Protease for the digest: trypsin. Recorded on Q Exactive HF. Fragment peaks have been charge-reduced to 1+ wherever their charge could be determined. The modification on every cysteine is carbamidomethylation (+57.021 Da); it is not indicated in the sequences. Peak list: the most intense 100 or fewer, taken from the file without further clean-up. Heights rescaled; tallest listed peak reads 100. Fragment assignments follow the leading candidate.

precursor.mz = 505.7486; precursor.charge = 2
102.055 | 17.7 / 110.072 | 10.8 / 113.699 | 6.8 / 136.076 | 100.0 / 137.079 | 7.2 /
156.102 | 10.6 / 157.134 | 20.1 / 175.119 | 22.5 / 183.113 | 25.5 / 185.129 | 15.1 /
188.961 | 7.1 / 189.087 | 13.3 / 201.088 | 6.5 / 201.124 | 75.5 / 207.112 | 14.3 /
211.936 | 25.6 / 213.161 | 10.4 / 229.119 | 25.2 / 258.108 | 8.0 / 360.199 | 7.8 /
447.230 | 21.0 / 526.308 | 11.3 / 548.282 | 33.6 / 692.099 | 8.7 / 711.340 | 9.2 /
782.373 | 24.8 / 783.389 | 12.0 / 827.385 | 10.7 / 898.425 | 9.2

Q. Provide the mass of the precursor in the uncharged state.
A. The value is 1009.483 Da, the product of (m/z − 1.00728) and 2.

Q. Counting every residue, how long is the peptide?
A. 9 residues long.

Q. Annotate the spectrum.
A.
mz,ion
102.06,a1
136.08,imm. Y
137.08,imm. Y 13C
175.12,y1
189.09,internal TS
201.12,a2
229.12,b2
360.20,y3
447.23,y4
548.28,y5
711.34,y6
782.37,y7

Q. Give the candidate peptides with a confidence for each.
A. EVAYTSANR - 99%

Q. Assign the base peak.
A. The annotation at m/z 136.076 is imm. Y, which stands for the immonium ion of tyrosine.

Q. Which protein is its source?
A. Hypothetical membrane associated protein (H16_A0319, Q0KEV1), residues 240 to 248; the same sequence is also encoded elsewhere (other genes: 1).